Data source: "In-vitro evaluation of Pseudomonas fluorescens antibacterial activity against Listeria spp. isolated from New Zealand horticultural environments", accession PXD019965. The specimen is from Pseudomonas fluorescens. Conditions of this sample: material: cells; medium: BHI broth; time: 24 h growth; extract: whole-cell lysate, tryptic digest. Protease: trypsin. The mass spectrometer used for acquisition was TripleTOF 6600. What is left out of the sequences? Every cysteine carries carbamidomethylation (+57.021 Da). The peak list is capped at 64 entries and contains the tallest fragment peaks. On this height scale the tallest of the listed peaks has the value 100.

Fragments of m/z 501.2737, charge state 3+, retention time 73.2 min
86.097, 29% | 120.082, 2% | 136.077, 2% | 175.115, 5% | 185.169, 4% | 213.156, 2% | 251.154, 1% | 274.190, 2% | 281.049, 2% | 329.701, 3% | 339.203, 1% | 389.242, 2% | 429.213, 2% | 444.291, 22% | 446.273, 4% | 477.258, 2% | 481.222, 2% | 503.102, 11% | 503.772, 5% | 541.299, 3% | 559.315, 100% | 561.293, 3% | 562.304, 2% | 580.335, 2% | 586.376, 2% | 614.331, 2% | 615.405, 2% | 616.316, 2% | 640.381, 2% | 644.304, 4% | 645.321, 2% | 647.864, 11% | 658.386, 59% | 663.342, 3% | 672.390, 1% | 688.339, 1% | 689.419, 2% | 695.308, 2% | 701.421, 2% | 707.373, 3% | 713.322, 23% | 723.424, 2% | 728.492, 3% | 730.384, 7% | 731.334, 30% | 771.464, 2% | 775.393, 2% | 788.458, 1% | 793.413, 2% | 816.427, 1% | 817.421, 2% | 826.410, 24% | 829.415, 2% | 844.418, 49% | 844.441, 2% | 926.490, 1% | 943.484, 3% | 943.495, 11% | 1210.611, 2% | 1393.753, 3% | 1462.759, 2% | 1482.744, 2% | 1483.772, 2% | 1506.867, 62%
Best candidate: LHTEYSLVDGLVR, 0.99
Calculated monoisotopic mass: 1500.7936 Da | Bond coverage: 7 of 12 | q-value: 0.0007 | Precursor neutral mass: 1500.799 Da | Stretches of unproven order: L1-H2, T3-Y5, G10-L11, V12-R13
Fragment matches: y5 = 559.315 | y6 = 658.386 | b7 = 844.418 | b6 = 731.334 | L/I immonium = 86.097 | b7-H2O = 826.410 | b6-H2O = 713.322 | y4 = 444.291 | b5 = 644.304 | y5-H2O = 541.299 | y6 2+ = 329.701 | b8 = 943.484 | y6-H2O = 640.381 | y7 = 771.464 | y2 = 274.190 | b11-H2O = 1210.611 | Y immonium = 136.077 | a7 = 816.427 | b2 = 251.154